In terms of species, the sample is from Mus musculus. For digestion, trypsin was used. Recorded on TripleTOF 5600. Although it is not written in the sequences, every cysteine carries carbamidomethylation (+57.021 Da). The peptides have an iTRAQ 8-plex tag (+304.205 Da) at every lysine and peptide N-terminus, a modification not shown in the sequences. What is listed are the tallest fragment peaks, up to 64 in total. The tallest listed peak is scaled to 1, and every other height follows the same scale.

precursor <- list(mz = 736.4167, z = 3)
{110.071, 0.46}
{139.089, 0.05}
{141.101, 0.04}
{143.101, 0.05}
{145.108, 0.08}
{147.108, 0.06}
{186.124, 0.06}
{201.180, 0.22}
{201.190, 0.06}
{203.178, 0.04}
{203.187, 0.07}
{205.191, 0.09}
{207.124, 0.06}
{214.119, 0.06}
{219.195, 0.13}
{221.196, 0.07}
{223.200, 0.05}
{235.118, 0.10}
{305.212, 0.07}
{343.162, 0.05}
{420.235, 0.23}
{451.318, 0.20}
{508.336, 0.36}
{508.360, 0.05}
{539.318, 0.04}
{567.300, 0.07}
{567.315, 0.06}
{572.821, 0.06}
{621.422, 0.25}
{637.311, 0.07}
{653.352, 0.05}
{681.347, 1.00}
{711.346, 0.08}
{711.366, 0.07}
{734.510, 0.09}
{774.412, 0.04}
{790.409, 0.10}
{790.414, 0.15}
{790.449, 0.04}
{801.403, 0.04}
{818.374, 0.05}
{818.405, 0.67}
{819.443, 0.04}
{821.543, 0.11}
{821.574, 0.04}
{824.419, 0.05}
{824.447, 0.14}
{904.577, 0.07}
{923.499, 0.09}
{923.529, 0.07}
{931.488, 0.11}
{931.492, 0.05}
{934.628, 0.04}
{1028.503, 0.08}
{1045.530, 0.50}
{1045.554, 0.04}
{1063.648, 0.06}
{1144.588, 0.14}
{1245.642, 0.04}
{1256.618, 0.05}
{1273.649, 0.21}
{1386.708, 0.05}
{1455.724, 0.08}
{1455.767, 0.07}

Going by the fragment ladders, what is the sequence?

The uncharged mass of the precursor at m/z 736.4167 (3+) is 2206.228 Da.

y series read C-terminus first; origin at water plus a proton (19.018):
y1 451.318: +432.300 = K(+304.21)
y2 508.336: +57.018 = G
y3 621.422: +113.086 = L/I
y4 734.510: +113.088 = L/I
y5 821.543: +87.033 = S
y6 934.628: +113.085 = L/I
MH+ - last y ion: 1272.61 = a gap that this step does not resolve

Reading the b ions from the N-terminus, with a proton (1.007) as the start:
b1 420.235: +419.228 = D with the terminal +304.21
b2 567.315: +147.080 = F
b3 681.347: +114.032 = N
b4 818.405: +137.058 = H
b5 931.492: +113.087 = L/I
b6 1045.530: +114.038 = N
b7 1144.588: +99.058 = V
b8 1273.649: +129.061 = E

For the matched peptide, DFNHINVELSLLGK, the calculated mass is 2206.257 Da. The masses do not tell L from I, so that choice is not read from the ladders.

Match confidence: good
Identified fragments: 110.071 -> imm H; 186.124 -> internal NV-CO; 214.119 -> internal NV; 305.212 -> whole tag; 343.162 -> internal NVE; 420.235 -> b1; 451.318 -> y1; 508.336 -> y2; 539.318 -> a2; 567.315 -> b2; 621.422 -> y3; 653.352 -> a3; 681.347 -> b3; 734.510 -> y4; 790.414 -> a4; 818.405 -> b4; 821.543 -> y5; 931.492 -> b5; 934.628 -> y6; 1028.503 -> b6-NH3; 1045.530 -> b6; 1063.648 -> y7; 1144.588 -> b7; 1245.642 -> a8; 1256.618 -> b8-NH3; 1273.649 -> b8; 1386.708 -> b9; 1455.767 -> b10-H2O